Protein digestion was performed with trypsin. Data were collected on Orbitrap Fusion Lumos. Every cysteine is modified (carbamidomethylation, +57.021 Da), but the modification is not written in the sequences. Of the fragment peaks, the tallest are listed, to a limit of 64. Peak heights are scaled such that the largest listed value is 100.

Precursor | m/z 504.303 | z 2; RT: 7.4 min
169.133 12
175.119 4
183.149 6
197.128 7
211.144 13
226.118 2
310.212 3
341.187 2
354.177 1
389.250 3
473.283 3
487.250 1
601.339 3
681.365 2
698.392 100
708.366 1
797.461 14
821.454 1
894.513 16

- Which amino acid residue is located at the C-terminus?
  Residue: arginine (R).

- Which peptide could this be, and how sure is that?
  IPVPQQVAR, probability 99%

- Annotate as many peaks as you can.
  169.133 is internal-PV-CO | 175.119 is y1 | 183.149 is a2 | 197.128 is internal-PV | 211.144 is b2 | 226.118 is internal-PQ | 310.212 is b3 | 341.187 is y6-NH3 2+ | 354.177 is internal-PQQ | 389.250 is b4-H2O | 473.283 is y4 | 601.339 is y5 | 681.365 is y6-NH3 | 698.392 is y6 | 797.461 is y7 | 894.513 is y8